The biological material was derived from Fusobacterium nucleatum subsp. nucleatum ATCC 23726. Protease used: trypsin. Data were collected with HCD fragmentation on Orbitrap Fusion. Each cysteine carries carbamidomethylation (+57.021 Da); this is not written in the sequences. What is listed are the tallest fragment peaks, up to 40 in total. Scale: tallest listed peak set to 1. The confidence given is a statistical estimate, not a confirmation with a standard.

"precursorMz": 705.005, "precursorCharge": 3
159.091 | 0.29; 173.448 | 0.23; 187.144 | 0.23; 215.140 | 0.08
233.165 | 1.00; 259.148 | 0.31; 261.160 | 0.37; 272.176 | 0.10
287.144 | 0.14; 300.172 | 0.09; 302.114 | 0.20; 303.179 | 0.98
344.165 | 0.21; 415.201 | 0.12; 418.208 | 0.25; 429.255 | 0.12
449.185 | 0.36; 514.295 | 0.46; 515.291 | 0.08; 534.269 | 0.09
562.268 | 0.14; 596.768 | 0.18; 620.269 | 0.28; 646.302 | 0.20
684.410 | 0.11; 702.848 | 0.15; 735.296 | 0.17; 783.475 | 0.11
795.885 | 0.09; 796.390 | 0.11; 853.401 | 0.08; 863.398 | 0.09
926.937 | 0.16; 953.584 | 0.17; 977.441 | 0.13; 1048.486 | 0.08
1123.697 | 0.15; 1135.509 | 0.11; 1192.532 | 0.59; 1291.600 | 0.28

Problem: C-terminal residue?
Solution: Arginine, i.e. R.

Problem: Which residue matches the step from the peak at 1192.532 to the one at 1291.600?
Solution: The gap comes to 99.068. The residue that fits is valine (V), residue mass 99.068.

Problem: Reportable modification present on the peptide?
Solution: Yes. What should be reported: deamidation on N15.

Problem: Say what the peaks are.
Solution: imm(W) 159.091, a2 233.165, b2 261.160, internal WL-CO 272.176, internal WL 300.172, internal DW 302.114, y2 303.179, internal DWL 415.201, y3 418.208, internal FDW 449.185, internal LFDW 562.268, y11^2 596.768, y5 620.269, y12^2 646.302, y13^2 702.848, y6 735.296, y14^2 795.885, y14^2+i 796.390, y15^2 853.401, y7 863.398, y16^2 926.937, y8 977.441, y9 1048.486, y10 1135.509, y11 1192.532, y12 1291.600

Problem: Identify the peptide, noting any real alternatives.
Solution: FLFDWLVGSANKDSN(deam)DQR
Estimated probability: 98%